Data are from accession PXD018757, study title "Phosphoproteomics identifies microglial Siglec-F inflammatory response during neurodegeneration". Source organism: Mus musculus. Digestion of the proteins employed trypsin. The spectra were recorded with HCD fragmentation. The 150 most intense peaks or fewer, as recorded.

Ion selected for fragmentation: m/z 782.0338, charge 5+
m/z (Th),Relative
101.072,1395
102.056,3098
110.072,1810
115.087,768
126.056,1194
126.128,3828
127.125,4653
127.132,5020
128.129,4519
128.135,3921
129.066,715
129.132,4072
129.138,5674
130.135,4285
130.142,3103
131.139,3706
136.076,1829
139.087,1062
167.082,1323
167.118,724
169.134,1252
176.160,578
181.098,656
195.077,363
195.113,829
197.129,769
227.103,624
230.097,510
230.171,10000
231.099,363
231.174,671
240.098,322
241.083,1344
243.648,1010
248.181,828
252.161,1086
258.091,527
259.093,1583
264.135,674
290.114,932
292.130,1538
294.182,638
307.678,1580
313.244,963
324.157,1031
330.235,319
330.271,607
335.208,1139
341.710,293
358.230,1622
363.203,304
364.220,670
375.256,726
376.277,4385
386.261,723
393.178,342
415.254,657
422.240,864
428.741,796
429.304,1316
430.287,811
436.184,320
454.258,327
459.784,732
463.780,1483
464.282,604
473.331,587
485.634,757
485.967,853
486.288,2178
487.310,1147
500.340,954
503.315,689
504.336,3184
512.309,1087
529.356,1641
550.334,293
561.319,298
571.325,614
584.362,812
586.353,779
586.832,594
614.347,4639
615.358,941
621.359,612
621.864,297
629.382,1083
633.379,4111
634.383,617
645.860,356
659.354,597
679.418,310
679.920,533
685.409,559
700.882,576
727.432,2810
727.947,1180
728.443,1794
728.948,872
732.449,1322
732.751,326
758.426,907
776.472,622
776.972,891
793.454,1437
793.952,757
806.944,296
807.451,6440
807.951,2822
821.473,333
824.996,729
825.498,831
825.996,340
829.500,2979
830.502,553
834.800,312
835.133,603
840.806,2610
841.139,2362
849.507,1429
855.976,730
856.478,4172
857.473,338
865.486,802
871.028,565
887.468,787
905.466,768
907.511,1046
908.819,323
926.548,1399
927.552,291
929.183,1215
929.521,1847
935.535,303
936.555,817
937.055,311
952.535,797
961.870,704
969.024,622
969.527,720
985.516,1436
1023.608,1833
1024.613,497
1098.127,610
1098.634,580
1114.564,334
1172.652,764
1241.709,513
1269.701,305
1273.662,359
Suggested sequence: [TMT6plex]-QQQLEEEAAK[TMT6plex]PPEPEK[TMT6plex]PVS[Phospho]PPPVEQK[TMT6plex], 0.99
PTMs: a TMT 6/10/11-plex tag on the N-terminus, a TMT 6/10/11-plex tag on K10, a TMT 6/10/11-plex tag on K16, phosphorylation on S19 and a TMT 6/10/11-plex tag on K26; Formula: C160[13C]16H286N37[15N]4O55P; Precursor error: +8.4 ppm; Protein's organism: Mus musculus; Observed mass: 3905.133 Da; Residues the ladder does not order: A8-K10, P12-E13, P14-K16, P17-S19
Marked peaks: 376.277 -> y1 | 504.336 -> y2 | 633.379 -> y3 | 732.449 -> y4 | 829.500 -> y5 | 415.254 -> y5++ | 926.548 -> y6 | 463.780 -> y6++ | 1023.608 -> y7 | 512.309 -> y7++ | 358.230 -> b1 | 486.288 -> b2 | 614.347 -> b3 | 727.432 -> b4 | 856.478 -> b5 | 985.516 -> b6 | 1114.564 -> b7 | 807.451 -> b10++ | 855.976 -> b11++ | 969.024 -> b13++ | 840.806 -> b16+++ | 487.310 -> y2-NH3 | 936.555 -> y13-H3PO4++ | 1098.127 -> y16-H3PO4++ | 330.235 -> a1 | 586.353 -> a3 | 167.118 -> internal-PP-CO | 169.134 -> internal-PV-CO | 195.113 -> internal-PP | 197.129 -> internal-PV | 227.103 -> internal-PE | 231.099 -> internal-EE-CO | 241.083 -> internal-EE-H2O | 259.093 -> internal-EE | 294.182 -> internal-PPV | 324.157 -> internal-PPE | 429.304 -> internal-AK[TMT6plex] | 500.340 -> internal-AAK[TMT6plex] | 584.362 -> internal-PEK[TMT6plex] | 629.382 -> internal-EAAK[TMT6plex] | 907.511 -> internal-PPEPEK[TMT6plex] | 101.072 -> immonium Q | 102.056 -> immonium E | 230.171 -> whole tag | 126.128 -> tag reporter | 127.125 -> tag reporter | 127.132 -> tag reporter | 128.129 -> tag reporter | 128.135 -> tag reporter | 129.132 -> tag reporter | 129.138 -> tag reporter | 130.135 -> tag reporter | 130.142 -> tag reporter | 131.139 -> tag reporter | 231.174 -> whole tag isotope | 464.282 -> y6++ isotope | 634.383 -> y3 isotope | 807.951 -> b10++ isotope | 830.502 -> y5 isotope | 841.139 -> b16+++ isotope | 927.552 -> y6 isotope | 937.055 -> y13-H3PO4++ isotope | 969.527 -> b13++ isotope | 1024.613 -> y7 isotope | 1098.634 -> y16-H3PO4++ isotope